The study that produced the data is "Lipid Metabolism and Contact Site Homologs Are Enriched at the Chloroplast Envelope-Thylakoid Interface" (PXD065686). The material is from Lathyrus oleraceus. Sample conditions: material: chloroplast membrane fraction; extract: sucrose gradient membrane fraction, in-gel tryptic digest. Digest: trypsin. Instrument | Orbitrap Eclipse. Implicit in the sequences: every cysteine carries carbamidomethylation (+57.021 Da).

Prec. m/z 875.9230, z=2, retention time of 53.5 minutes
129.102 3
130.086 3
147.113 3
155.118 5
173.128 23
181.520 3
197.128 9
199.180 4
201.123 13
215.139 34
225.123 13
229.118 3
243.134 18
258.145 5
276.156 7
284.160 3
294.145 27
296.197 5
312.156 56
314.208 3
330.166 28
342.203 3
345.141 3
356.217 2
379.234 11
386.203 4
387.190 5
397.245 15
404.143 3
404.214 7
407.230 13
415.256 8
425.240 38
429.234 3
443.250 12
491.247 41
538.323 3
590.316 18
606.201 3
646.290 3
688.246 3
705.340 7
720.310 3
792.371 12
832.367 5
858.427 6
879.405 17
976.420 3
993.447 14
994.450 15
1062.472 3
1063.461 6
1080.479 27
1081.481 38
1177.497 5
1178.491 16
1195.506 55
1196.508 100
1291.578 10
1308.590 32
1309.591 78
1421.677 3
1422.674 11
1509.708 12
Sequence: ELSIIDSNSSDVSQEK
Confidence: 0.99
Mods: none | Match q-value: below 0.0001 | Protein: Acyl-activating enzyme 16 (KIW84_052949, A0A9D5AI35) | Taxon: Pisum sativum | Order taken from the database: E1-L2
Fragment ions:
147.113 y1
276.156 y2
404.214 y3
491.247 y4
590.316 y5
705.340 y6
792.371 y7
879.405 y8
993.447 y9
1080.479 y10
1195.506 y11
1308.590 y12
1421.677 y13
243.134 b2
330.166 b3
443.250 b4
129.102 y1-H2O
130.086 y1-NH3
258.145 y2-H2O
386.203 y3-H2O
387.190 y3-NH3
976.420 y9-NH3
1062.472 y10-H2O
1063.461 y10-NH3
1177.497 y11-H2O
1178.491 y11-NH3
646.290 y12-NH3^2
225.123 b2-H2O
312.156 b3-H2O
425.240 b4-H2O
538.323 b5-H2O
215.139 a2
415.256 a4
173.128 int. LS-CO
201.123 int. LS
229.118 int. ID
296.197 int. LSI-H2O
314.208 int. LSI
342.203 int. IID
345.141 int. SQE
404.143 int. DSNS
429.234 int. SIID
994.450 y9 M+1